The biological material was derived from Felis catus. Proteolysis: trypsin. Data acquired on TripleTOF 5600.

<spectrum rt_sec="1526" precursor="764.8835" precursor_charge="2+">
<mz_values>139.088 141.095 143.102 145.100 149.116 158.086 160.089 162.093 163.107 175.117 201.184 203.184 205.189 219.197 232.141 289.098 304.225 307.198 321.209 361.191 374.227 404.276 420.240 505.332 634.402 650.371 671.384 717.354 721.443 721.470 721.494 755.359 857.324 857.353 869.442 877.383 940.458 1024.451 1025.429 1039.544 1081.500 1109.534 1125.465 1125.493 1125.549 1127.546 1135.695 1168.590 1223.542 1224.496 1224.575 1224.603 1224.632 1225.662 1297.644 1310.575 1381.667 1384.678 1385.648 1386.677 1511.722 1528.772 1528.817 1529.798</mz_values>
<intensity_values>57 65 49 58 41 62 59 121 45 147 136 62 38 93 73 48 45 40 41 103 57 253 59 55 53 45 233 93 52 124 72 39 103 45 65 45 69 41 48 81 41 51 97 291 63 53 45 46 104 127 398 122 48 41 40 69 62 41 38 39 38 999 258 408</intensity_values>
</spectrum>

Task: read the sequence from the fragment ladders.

Precursor m/z 764.8835 at 2+ works out to 1527.752 Da neutral mass.

y series read C-terminus first; origin at water plus a proton (19.018):
y1 175.117: +156.099 = R
y2 232.141: +57.024 = G
y? 717.354: +485.213 = an unresolved gap
y? 877.383: +160.029 = C(+57.02)
y? 1024.451: +147.068 = F
y? 1125.493: +101.042 = T
From: last y ion; to: whole peptide (MH+); difference: 403.27 = V with the terminal +304.21

b series (read from the N-terminus; start 1.007, a proton):
b1 404.276: +403.269 = V with the terminal +304.21
b2 505.332: +101.056 = T
b? 869.442: +364.110 = an unresolved gap
b? 1039.544: +170.102 = possibly A + V, or G + L/I
b? 1168.590: +129.046 = E
b? 1297.644: +129.054 = E
Step from the final b ion to the whole peptide (MH+ - H2O): 213.11 = possibly G + R, or N + V

Joining the ladders at b 869.442 and y 717.354: 57.03 = G

From these steps alone: [iTRAQ8plex]-VTFC[Carbamidomethyl]G[170.102]EEGR.

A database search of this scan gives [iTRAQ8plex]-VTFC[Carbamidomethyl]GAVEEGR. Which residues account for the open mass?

Gap 170.102 -> AV (170.106)
Whole peptide: calculated 1527.766 Da, measured 1527.752.

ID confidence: secure, 99%
Explained peaks: 1528.772 precursor | 1125.493 y10 | 404.276 b1 | 175.117 y1 | 717.354 y7 | 1039.544 b7 | 232.141 y2 | 869.442 b5 | 505.332 b2 | 1168.590 b8 | 877.383 y8 | 1024.451 y9 | 1297.644 b9